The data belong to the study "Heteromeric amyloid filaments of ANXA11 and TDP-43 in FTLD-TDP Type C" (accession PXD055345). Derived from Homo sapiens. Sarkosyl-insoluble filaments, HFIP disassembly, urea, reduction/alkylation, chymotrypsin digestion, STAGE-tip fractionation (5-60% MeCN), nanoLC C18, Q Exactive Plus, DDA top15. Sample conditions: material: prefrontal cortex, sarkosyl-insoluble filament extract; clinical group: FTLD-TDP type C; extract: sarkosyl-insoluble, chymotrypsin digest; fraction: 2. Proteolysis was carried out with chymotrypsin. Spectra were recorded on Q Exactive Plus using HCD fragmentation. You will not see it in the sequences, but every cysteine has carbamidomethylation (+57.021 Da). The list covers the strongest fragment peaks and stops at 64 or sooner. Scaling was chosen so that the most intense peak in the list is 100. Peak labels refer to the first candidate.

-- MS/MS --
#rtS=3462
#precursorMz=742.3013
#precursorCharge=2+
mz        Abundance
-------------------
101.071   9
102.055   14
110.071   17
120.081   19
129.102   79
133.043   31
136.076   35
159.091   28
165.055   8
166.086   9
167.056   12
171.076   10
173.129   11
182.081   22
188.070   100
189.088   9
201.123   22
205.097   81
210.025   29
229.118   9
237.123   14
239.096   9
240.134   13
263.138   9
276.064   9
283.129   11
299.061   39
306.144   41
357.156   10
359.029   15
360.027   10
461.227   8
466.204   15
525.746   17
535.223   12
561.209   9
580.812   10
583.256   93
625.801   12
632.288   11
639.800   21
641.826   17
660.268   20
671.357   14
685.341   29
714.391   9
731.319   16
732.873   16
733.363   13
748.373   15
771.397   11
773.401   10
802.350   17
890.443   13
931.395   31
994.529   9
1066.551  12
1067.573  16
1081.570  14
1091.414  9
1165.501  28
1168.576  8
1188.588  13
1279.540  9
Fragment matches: y1 +W (205.10), y2 +T (306.14), b4 (561.21), b5 +V (660.27), b6 +A (731.32), b7 +A (802.35), b8 +E (931.40), b8++ (466.20), b9 +C (1091.41), b6-H2O++ (357.16), a5 (632.29), imm. E (102.06), imm. H (110.07), imm. F (120.08), imm. C(cam) (133.04), imm. W (159.09)
Suggested sequence: FM(ox)EHVAAECSTW (99%)
Modified residues: oxidation on M2
Formula: C64H90N16O21S2
Theoretical neutral mass: 1482.5908 Da
Share of listed intensity explained: 28%
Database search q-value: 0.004
Order taken from the database: F1-H4